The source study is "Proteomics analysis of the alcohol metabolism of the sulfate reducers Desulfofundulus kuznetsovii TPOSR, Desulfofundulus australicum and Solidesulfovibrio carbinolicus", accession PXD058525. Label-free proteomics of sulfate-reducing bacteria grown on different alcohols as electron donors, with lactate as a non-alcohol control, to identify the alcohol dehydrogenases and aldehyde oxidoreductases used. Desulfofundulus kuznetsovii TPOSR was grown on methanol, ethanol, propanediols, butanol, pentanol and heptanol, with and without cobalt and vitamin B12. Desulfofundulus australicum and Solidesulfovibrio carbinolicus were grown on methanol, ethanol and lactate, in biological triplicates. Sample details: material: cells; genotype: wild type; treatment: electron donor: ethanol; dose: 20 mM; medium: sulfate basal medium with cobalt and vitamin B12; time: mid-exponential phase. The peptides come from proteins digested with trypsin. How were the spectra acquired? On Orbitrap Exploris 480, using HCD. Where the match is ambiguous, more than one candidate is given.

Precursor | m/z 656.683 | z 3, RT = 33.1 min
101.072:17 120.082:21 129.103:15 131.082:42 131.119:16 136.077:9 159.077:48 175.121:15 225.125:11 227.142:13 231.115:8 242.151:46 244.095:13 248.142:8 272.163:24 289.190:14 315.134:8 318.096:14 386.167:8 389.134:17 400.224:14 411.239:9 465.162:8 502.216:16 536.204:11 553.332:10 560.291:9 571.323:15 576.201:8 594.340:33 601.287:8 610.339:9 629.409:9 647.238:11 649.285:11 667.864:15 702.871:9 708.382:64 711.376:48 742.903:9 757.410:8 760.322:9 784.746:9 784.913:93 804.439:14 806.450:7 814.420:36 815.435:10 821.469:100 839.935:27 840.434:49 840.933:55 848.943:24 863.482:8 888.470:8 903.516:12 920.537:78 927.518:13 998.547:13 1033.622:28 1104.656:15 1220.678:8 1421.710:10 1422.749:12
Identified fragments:
ion	m/z
y(1)+ +R	175.121
y(5)+	594.340
y(6)+ +N	708.382
y(7)+ +L	821.469
y(7)++	411.239
y(8)+ +V	920.537
y(9)+ +L	1033.622
y(10)+ +A	1104.656
y(12)++ +DD	667.864
y(13)++ +S	711.376
y(14)++ +F	784.913
y(15)++ +Q	848.943
b(2)+ +SA	159.077
b(3)+ +L	272.163
b(4)+ +Q	400.224
y(7)-NH3+	804.439
y(8)-NH3+	903.516
y(13)-NH3++	702.871
y(15)-H2O++	839.935
y(15)-NH3++	840.434
a(2)+	131.082
internal-LQ	242.151
internal-SDD	318.096
internal-SDDA	389.134
internal-FSDD	465.162
imm Q	101.072
imm F	120.082
y(15)-NH3++ 13C	840.933
Proposed peptides:
* SALQFSDDALVLNGFSKR (confidence 0.99)
Matched intensity: 70%
Cleavages seen: 12 of 17
Source protein: Aminotransferase (C3Y92_19395, A0A4P6HPQ9)
Position in protein: 210-227
Measured neutral mass: 1967.027 Da
Stretches of unproven order: S1-A2, G14-K17
Probably co-isolated: DGAAALGWPELGR, 2+, precursor 656.84. Ions: b(3)+ 244.095, b(4)+ 315.134, b(5)+ 386.167, y(5)+ 571.323, y(6)+ 757.410, y(8)+ 927.518, y(9)+ 998.547